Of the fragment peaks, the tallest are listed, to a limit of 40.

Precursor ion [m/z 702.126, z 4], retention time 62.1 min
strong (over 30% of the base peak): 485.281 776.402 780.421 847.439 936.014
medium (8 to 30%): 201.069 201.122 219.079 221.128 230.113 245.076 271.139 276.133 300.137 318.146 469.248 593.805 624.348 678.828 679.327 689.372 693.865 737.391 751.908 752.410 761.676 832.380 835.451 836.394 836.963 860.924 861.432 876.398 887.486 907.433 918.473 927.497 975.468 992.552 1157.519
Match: MSVFQTQLPTLGVGALKPREEPNHR
Conf.: probable
Chemical formula: C123H201N37O36S; Intensity explained: 48%; Bond coverage: 8 of 24; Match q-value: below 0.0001; Protein's organism: Homo sapiens
Peaks accounted for: 936.014 = y17++, 780.421 = y14++, 624.348 = y17+++, 300.137 = b3-H2O+, 230.113 = internal-QT, 836.963 = y15++, 318.146 = b3+, 992.552 = y18++, 887.486 = y16++, 276.133 = internal-FQ, 219.079 = b2+, 927.497 = y17-NH3++, 201.069 = b2-H2O+, 693.865 = y12-NH3++, 752.410 = y13++ isotope, 751.908 = y13++

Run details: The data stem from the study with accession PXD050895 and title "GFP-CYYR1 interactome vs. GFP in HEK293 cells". Sample organism: Homo sapiens. GFP-Trap pull-down from transfected HEK293 lysates, on-bead trypsin/LysC digestion, C18 StageTip desalting; nanoLC (50 cm C18, 91 min gradient) on Q Exactive HF-X, data-dependent top-20 HCD, label-free quantification. The digest was prepared with trypsin. MS instrument: Q Exactive HF-X | fragmentation: HCD.